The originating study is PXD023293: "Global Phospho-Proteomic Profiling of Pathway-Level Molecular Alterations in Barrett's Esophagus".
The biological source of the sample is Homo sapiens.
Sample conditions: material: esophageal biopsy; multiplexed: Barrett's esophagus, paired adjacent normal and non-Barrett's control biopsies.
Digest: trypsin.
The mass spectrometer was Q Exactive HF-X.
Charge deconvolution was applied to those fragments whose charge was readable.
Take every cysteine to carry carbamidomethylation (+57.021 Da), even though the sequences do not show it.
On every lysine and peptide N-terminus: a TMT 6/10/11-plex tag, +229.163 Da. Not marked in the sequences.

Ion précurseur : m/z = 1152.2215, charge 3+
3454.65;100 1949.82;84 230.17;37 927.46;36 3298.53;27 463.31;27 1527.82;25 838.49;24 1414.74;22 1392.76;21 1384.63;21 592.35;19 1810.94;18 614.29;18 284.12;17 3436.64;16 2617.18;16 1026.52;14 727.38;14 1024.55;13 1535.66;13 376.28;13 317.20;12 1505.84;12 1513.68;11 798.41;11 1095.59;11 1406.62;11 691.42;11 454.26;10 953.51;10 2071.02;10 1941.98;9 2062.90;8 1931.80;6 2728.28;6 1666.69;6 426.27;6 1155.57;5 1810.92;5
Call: SHCIAEVENDEMPADLPSLAADFVESK with a sodium ion in place of a proton (+21.982 Da); the site is not settled (confidence 90%)
Protein's organism: Homo sapiens
Fragment matches: tag ion 230.17; b1 317.20; y1 376.28; a2 426.27; b2 454.26; y2 463.31; y3 592.35; b3 614.29; y4 691.42; b4 727.38; b5 798.41; y5 838.49; b6 927.46; y6 953.51; y7 1024.55; b7 1026.52; y8 1095.59; b8 1155.57; b10 1384.63; y11 1392.76; y12 1505.84; b11 1513.68; y15 1810.94; b15-H2O 1931.80; y16 1941.98; b15 1949.82; b16 2062.90; y17 2071.02; b22 2617.18; y23 2728.28; p 3454.65